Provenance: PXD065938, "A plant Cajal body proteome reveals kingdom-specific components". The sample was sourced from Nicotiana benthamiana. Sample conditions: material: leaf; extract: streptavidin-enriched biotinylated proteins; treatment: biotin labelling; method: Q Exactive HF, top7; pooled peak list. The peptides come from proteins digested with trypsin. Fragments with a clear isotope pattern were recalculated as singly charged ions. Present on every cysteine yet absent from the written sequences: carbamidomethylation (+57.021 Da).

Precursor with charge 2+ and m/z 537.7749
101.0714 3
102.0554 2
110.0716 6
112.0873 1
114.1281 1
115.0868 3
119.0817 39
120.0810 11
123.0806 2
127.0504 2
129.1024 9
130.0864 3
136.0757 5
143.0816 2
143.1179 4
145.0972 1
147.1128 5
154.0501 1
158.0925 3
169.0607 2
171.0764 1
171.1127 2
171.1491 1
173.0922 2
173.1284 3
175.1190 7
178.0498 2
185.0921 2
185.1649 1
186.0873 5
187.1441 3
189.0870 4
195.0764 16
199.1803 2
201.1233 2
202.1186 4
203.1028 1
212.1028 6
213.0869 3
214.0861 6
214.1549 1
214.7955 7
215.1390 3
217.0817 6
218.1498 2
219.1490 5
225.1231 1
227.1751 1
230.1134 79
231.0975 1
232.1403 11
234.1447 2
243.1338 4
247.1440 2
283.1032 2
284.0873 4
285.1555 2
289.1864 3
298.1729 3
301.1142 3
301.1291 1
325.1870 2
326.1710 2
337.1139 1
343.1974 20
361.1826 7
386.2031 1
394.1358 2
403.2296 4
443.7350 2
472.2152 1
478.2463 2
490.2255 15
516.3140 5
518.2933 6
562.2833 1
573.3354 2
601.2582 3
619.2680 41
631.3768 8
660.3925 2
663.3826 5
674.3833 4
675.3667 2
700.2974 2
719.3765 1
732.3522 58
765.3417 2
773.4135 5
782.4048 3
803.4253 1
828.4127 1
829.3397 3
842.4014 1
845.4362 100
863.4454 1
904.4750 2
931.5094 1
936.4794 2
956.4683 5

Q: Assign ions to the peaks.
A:
y1 +R 175.1190
y2 +G 232.1403
y3 +E 361.1826
y4 +E 490.2255
y5 +E 619.2680
y6 +L 732.3522
y7 +L 845.4362
b2 +TQ 230.1134
b3 +L 343.1974
y1-NH3 158.0925
y4-H2O 472.2152
y5-H2O 601.2582
y5-H2O++ 301.1291
y7-NH3 828.4127
y8-NH3 956.4683
y8-H2O++ 478.2463
b2-H2O 212.1028
b2-NH3 213.0869
b3-H2O 325.1870
b3-NH3 326.1710
a2 202.1186
LL-CO internal 199.1803
LE-CO internal 215.1390
LE-H2O internal 225.1231
LL internal 227.1751
LE internal 243.1338
immonium Q 101.0714
immonium E 102.0554
immonium R-NH3 112.0873

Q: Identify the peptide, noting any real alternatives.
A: TQLLEEEGR 0.99

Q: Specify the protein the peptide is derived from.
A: ABC transporter F family member 3 (LOC104211385, A0A1U7V8Z0, Nicotiana sylvestris), residues 263 to 271 (not unique: other genes encoding it, 1).

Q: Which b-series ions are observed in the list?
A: b2 and b3.

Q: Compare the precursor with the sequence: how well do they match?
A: Taking 537.7749 as the calculated m/z, the error equals -0.1 ppm.

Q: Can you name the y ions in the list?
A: y1, y2, y3, y4, y5, y6 and y7.